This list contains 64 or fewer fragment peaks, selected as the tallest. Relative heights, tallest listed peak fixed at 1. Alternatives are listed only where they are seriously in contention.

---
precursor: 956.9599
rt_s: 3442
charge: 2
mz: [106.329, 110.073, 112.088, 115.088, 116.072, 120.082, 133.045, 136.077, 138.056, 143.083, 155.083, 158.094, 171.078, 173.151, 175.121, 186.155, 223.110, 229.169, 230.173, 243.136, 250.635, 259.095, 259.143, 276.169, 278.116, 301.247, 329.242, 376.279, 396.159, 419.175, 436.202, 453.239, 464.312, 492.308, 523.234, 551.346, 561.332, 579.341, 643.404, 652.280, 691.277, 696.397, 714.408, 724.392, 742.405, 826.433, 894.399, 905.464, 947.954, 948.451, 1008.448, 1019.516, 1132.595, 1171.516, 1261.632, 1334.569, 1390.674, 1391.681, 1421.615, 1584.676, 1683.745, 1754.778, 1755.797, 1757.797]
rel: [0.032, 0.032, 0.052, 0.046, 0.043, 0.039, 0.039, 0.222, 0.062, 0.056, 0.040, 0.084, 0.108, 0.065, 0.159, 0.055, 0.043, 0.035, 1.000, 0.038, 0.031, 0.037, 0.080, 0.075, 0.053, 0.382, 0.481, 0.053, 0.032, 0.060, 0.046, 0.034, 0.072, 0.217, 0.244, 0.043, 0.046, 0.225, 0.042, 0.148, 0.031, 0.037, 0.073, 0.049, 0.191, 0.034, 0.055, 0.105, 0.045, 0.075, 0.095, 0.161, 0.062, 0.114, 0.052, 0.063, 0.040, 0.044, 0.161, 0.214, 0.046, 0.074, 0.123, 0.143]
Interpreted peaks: 175.121 -> y1, 276.169 -> y2, 436.202 -> y3, 523.234 -> y4, 652.280 -> y5, 894.399 -> y7, 1008.448 -> y8, 1171.516 -> y9, 1334.569 -> y10, 1421.615 -> y11, 1584.676 -> y12, 329.242 -> b1, 492.308 -> b2, 579.341 -> b3, 742.405 -> b4, 905.464 -> b5, 1019.516 -> b6, 1132.595 -> b7, 1261.632 -> b8, 1390.674 -> b9, 158.094 -> y1-17, 259.143 -> y2-17, 419.175 -> y3-17, 561.332 -> b3-18, 724.392 -> b4-18, 301.247 -> a1, 464.312 -> a2, 551.346 -> a3, 714.408 -> a4, 947.954 -> p-18^2+, 948.451 -> p-17^2+, 243.136 -> internal LE, 259.095 -> internal EE, 278.116 -> internal YN, 112.088 -> imm R-17, 133.045 -> imm C(cam), 136.077 -> imm Y, 230.173 -> tag ion, 1391.681 -> b9 iso1
Candidates, best first:
- (+229.16)-VYSYYNLEESC(+57.02)TR	confident, 99%
Modified residues: a TMT 6/10/11-plex tag on the N-terminus and carbamidomethylation on C11 | Monoisotopic mass: 1911.8876 Da | Bond coverage: 12 of 12 | Observed mass: 1911.905 Da

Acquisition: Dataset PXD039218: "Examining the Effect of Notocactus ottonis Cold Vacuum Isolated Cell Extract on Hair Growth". For digestion, trypsin was used. The fragmentation method was HCD, and the measurements were made on Q Exactive.